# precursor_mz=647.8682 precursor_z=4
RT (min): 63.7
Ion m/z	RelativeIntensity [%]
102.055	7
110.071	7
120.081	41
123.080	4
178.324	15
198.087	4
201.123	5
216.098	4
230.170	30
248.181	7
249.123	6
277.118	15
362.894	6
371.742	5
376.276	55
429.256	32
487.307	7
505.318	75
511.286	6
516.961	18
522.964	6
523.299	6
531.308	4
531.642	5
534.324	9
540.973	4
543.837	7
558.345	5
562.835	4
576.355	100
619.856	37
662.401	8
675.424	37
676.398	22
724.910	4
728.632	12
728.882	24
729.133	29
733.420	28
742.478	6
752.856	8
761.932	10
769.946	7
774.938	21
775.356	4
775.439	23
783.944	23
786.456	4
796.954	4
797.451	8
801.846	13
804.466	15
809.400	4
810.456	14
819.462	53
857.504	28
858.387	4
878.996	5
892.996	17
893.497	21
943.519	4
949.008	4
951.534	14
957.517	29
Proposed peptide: LRK[+229.1629]DDPIGNLNTAFEVAEK[+229.1629]
Confidence: 99%
Modified residues: a TMT 6/10/11-plex tag on K3 and a TMT 6/10/11-plex tag on K19 | Monoisotopic mass: 2587.4375 Da | Error: +2.4 ppm | Matched intensity: 78% | Backbone bonds with an ion: 14 of 18 | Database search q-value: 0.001 | Protein: Alpha-actinin-3 (Actn3, O88990) | Neutral mass: 2587.444 Da
What each peak is: 102.055 imm E, 120.081 imm F, 198.087 int. NT-H2O, 216.098 int. NT, 230.170 cleaved tag, 249.123 int. FE-CO, 277.118 int. FE, 371.742 b4++, 376.276 y1, 429.256 b5++, 487.307 y2-H2O, 505.318 y2, 522.964 b12+++, 523.299 b12+++ isotope, 534.324 b7++, 558.345 y3-H2O, 562.835 b8++, 576.355 y3, 619.856 b9++, 675.424 y4, 676.398 b10++, 724.910 b11-NH3++, 733.420 b11++, 742.478 b4, 774.938 b12-H2O++, 775.439 b12-H2O++ isotope, 783.944 b12++, 786.456 y5-H2O, 804.466 y5, 810.456 b13-H2O++, 819.462 b13++, 857.504 b5, 892.996 b14++, 893.497 b14++ isotope, 949.008 b15-NH3++, 951.534 y6, 957.517 b15++

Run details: In terms of species, the sample is from Mus musculus. Recorded for this sample: strain: C57BL/6J; material: quadriceps muscle; extract: TiO2 phosphopeptide enrichment (acetyl-lysine flow-through); sex: male; mixed groups: young, aged, aged + Corylin, pooled reference. The protease here was trypsin. Data acquired on Orbitrap Fusion Lumos.